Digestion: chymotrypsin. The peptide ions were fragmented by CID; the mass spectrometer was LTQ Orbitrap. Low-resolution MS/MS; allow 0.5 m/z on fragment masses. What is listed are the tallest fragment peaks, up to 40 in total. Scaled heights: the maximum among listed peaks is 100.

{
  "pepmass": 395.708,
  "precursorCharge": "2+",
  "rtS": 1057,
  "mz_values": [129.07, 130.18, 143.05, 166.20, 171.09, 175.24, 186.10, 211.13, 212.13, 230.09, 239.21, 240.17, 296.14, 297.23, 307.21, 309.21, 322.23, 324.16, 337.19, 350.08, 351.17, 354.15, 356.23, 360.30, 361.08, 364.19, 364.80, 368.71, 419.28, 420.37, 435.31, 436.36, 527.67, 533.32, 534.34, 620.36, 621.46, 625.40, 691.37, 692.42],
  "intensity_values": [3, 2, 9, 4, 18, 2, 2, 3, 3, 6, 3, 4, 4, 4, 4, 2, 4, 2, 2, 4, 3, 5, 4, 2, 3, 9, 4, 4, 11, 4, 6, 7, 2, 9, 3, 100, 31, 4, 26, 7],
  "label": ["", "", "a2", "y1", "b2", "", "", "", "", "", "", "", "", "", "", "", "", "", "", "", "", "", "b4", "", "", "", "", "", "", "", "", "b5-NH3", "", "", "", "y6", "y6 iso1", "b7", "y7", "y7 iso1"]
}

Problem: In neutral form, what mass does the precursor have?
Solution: With 1.00728 as the proton mass, (m/z − 1.00728) × 2 = 789.401 Da.

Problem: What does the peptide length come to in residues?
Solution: It has 8 residues.

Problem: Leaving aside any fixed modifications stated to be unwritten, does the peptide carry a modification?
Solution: No, there is none to report.

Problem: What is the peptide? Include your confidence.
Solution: VAGKPGDF
Reliability: almost certain